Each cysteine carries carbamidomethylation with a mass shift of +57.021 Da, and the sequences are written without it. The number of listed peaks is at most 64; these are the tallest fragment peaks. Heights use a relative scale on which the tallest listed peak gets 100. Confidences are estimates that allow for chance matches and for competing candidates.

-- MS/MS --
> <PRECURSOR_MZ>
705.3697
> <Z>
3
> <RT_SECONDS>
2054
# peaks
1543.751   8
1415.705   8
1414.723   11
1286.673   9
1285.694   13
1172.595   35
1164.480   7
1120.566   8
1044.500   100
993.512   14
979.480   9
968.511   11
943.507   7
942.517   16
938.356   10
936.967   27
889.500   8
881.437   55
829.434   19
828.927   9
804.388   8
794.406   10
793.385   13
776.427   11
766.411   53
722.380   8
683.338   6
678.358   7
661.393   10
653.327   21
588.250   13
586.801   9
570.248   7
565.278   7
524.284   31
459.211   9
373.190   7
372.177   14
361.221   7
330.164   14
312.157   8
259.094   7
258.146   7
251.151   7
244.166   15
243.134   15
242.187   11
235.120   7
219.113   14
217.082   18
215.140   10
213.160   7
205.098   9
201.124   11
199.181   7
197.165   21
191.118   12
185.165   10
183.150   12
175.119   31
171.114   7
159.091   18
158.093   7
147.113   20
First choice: KISELEELKYDLEYSVR
Reliability: 0.99
Formula: C95H152N22O32; Cleavages seen: 14 of 16; Stretches of unproven order: S3-E4, S15-V16
Marked peaks: 1044.50 y8, 881.44 y7, 766.41 y6, 1172.60 y9, 524.28 y4, 175.12 y1, 936.97 y15^2+, 653.33 y5, 829.43 b7, 217.08 int(SE), 942.52 b8, 243.13 int(EL), 372.18 int(ELE), 330.16 int(ISE), 993.51 y16^2+, 1285.69 y10, 242.19 b2, 1414.72 y11, 201.12 int(IS), 215.14 int(EL-CO), 459.21 int(SELE), 828.93 y13^2+, 586.80 y9^2+, 1543.75 y12, 312.16 int(ISE-H2O), 158.09 y1-NH3, 259.09 int(EE), 361.22 y3

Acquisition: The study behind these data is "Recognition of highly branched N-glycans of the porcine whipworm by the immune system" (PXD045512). The sample was sourced from Trichuris suis. Proteins were cut into peptides with trypsin. Acquisition instrument: Q Exactive.